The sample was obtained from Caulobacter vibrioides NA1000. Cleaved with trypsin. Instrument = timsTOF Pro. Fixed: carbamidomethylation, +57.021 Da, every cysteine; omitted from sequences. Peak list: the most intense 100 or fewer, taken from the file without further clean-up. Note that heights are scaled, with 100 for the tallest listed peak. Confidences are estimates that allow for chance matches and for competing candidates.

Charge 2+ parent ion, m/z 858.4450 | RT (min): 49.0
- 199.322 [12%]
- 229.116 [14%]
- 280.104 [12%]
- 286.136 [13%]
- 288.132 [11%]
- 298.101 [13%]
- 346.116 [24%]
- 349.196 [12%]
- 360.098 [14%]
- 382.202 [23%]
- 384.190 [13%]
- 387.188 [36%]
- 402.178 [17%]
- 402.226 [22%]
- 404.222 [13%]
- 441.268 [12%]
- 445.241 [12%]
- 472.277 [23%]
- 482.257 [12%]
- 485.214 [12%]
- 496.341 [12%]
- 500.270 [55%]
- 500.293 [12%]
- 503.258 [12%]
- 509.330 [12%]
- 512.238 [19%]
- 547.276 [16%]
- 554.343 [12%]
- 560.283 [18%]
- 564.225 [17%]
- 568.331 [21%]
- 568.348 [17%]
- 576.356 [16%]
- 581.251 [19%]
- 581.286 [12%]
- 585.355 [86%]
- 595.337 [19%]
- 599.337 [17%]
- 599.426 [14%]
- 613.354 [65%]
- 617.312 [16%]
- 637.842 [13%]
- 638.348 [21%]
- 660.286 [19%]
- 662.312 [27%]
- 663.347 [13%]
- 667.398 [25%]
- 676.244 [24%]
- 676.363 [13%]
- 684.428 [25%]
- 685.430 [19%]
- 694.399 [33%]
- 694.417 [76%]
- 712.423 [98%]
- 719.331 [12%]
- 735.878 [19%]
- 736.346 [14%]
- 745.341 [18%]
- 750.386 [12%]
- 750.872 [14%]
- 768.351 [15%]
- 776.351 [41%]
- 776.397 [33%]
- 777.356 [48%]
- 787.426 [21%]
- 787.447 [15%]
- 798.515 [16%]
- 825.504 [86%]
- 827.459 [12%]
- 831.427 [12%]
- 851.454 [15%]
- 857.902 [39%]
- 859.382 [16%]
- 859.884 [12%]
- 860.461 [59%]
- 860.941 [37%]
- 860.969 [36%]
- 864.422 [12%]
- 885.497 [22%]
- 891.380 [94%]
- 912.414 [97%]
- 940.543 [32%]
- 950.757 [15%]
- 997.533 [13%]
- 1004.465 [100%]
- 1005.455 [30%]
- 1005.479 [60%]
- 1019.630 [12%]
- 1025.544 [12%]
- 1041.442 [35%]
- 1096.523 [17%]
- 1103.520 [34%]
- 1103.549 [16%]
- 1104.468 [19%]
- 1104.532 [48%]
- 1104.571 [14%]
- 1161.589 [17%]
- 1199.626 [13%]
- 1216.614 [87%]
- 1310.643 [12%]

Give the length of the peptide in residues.
The peptide has 17 residues.

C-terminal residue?
Aspartate (D).

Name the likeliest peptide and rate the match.
TGLDLLVIDGGDGTVRD
Chance of being right: 0.99
Not ruled out: none

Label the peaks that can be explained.
1004.47 y(10) | 712.42 b(7) | 891.38 y(9) | 1216.61 y(12) | 825.50 b(8) | 585.36 a(6) | 694.42 b(7)-H2O | 613.35 b(6) | 500.27 b(5) | 776.35 y(8) | 387.19 b(4) | 1103.52 y(11) | 940.54 b(9) | 662.31 y(6) | 684.43 a(7) | 472.28 a(5) | 595.34 b(6)-H2O | 685.43 a(7) 13C | 547.28 y(5) | 441.27 internal DLLV | 719.33 y(7) | 482.26 b(5)-H2O

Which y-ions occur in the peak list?
y5, y6, y7, y8, y9, y10, y11 and y12.